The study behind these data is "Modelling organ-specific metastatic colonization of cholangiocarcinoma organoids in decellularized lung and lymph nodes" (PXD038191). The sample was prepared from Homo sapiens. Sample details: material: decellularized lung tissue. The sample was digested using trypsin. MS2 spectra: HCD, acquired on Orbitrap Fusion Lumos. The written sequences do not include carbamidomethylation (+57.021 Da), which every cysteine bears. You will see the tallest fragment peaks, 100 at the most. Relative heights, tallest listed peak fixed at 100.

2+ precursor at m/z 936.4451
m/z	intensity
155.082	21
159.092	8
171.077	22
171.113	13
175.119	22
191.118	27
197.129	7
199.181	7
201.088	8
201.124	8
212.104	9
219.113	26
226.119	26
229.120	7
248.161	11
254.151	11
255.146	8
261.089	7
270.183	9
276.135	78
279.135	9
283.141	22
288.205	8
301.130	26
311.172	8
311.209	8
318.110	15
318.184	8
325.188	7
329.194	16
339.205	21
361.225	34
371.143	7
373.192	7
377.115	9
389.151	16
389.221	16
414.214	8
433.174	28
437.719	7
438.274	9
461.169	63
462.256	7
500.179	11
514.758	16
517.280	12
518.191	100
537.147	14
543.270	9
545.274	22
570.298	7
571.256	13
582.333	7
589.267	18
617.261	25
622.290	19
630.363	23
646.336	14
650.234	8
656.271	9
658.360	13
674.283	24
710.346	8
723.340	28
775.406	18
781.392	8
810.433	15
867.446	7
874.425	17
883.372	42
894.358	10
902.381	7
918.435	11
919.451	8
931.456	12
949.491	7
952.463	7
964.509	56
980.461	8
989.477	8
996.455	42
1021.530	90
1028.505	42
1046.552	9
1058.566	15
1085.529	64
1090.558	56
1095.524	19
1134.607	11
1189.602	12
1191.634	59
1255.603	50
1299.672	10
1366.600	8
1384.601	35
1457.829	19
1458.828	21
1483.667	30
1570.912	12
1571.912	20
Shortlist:
1. AFGIVECVLCTCN(deam)VTK, probability 95%
Modified residues: deamidation on N13
Precursor mass error: +6.9 ppm
Explained intensity: 22%
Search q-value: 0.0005
From protein: Chordin-like protein 1 (CHRDL1, Q9BU40)
Residues: 279-294
Organism: Homo sapiens
Stretches of unproven order: A1-F2, E6-C7, N13-V14, T15-K16
Annotated peaks:
a2: 191.12
b2: 219.11
y2: 248.16
b3: 276.14
a4: 361.23
b4: 389.22
y4: 462.26
y5: 622.29
y6: 723.34
y7: 883.37
y8: 996.46
y9: 1095.52
y11-H2O: 1366.60
y11: 1384.60
y12: 1483.67